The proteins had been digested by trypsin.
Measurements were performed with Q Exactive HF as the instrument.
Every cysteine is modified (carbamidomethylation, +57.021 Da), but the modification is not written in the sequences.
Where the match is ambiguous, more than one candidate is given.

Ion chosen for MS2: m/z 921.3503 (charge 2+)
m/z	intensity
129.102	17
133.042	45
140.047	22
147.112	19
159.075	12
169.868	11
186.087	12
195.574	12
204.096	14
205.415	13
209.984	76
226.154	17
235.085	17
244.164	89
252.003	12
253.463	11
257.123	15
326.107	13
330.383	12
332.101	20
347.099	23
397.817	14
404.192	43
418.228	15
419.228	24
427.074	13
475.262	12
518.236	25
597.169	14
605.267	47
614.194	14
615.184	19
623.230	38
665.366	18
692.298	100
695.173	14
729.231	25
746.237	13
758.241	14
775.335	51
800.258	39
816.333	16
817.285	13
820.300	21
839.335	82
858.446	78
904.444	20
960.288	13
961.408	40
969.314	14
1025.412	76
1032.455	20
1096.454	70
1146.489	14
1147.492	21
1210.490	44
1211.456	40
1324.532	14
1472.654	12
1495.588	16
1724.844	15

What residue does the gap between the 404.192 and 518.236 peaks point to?
The two peaks differ by 114.044; this matches asparagine (N), residue mass 114.043.

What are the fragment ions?
y1 (147.112), y2 (244.164), y3 (404.192), y4 (518.236), y5 (605.267), y6 (692.298), y7 (839.335), y8 (1025.412), y9 (1096.454), y10 (1210.490), y11 (1324.532), y13 (1495.588), b3 (347.099), b8 (817.285), y1-H2O (129.102), y2-H2O (226.154), y7-CH4SO (775.335), y8-CH4SO (961.408), y9-CH4SO (1032.455), y10-CH4SO (1146.489), b6-H2O (614.194), b6-NH3 (615.184), b8-NH3 (800.258), a2 (159.075), internal NA (186.087), internal CGN (332.101), C(cam) immonium (133.042)

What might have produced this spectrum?
GECGNNNAWM[+15.9949]SSNCPK 0.99